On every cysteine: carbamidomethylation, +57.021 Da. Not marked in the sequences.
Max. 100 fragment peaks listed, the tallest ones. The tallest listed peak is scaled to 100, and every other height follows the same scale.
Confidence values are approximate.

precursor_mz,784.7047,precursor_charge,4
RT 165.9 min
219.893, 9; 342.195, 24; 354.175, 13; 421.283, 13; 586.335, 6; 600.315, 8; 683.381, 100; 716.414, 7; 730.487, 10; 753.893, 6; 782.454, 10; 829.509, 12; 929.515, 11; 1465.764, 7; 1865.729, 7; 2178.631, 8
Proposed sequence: FSSAPLIPLPTPPIIPVLPQQFVPPTNVR
Probability: 60%
Lower-ranked matches: none of these, probability 40%
Peaks accounted for: y_5 at 586.335, y_6 at 683.381, y_6(2+) at 342.195, y_7 at 782.454, y_8 at 929.515, internal PQQ at 354.175, internal PLIP at 421.283, internal PQQFV at 600.315

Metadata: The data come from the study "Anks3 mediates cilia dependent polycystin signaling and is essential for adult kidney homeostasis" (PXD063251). organism=Mus musculus. Sample conditions: strain: Pkd1 flox/flox; Pax8rtTA; TetOCre; material: primary kidney cell culture; extract: anti-Anks3 immunoprecipitate, 75 kDa gel band. Cleaved with trypsin. Measured on Q Exactive Plus.